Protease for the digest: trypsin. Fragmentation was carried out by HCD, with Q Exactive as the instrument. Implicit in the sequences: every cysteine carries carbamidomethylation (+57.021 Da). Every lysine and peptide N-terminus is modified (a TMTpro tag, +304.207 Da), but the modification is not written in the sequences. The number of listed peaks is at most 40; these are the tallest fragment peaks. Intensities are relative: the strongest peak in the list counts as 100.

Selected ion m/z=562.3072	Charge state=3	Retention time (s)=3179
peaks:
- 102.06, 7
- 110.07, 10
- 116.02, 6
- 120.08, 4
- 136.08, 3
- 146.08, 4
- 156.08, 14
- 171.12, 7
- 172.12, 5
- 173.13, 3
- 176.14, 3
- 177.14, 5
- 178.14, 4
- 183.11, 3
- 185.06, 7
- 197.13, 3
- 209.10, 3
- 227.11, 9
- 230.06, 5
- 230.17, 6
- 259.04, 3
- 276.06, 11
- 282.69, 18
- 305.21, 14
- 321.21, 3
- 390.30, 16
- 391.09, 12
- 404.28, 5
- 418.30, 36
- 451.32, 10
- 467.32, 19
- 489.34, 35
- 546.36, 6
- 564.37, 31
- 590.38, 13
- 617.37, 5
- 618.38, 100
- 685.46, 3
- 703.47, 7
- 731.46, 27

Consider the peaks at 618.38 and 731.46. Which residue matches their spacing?
The observed gap, 113.08, agrees with the residue mass of leucine or isoleucine (L/I), 113.08.

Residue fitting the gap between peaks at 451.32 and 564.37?
They sit 113.05 apart, and that matches proline (P) with oxidation (residue mass 113.05).

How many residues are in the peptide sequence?
Its length is 9 residues.

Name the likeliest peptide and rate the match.
IAELCDDP(ox)K, 90%

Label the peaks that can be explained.
451.32 is y_1; 564.37 is y_2; 282.69 is y_2^2; 418.30 is b_1; 489.34 is b_2; 618.38 is b_3; 731.46 is b_4; 546.36 is y_2-H2O; 390.30 is a_1; 590.38 is a_3; 703.47 is a_4; 276.06 is int CD; 391.09 is int CDD; 102.06 is immonium E; 305.21 is tag ion

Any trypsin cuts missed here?
No missed sites.

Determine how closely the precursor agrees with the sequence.
The mass error is -0.1 ppm, as the calculated m/z is 562.3072.

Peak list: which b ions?
b1, b2, b3 and b4.

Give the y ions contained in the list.
y1 and y2.